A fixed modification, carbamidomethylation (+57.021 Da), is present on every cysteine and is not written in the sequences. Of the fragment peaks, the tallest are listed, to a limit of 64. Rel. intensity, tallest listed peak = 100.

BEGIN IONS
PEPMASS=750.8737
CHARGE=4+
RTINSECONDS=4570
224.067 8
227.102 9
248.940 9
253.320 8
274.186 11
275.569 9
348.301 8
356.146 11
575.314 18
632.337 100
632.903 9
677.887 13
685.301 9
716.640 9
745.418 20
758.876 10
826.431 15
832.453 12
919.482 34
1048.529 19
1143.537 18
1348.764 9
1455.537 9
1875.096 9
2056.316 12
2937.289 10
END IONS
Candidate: LLDDIQGAMEGLLDPEEIESSLGTAEVR
Confidence: 90%
PTMs: none; Chemical formula: C127H210N32O49S; Calculated mass: 2999.4645 Da; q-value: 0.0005; Organism: Synechocystis sp.
Fragment assignments: [(274.19, "y2"), (575.31, "y5"), (632.34, "y6"), (745.42, "y7"), (832.45, "y8"), (919.48, "y9"), (1048.53, "y10"), (758.88, "y14(2+)"), (826.43, "b8"), (1143.54, "b11"), (227.10, "int PE"), (356.15, "int PEE"), (685.30, "int PEEIES")]

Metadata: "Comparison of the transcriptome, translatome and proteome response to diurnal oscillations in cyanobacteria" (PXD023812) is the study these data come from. Source organism: Synechocystis sp. PCC 6803 substr. GT-I. Sample conditions: strain: PCC 6803 substrain GT-I; material: cells; medium: BG-11; setting: turbidostat photobioreactor, artificial day-night light regime, 7% CO2. Protease: trypsin. Note that the data were acquired on Q Exactive HF with HCD fragmentation.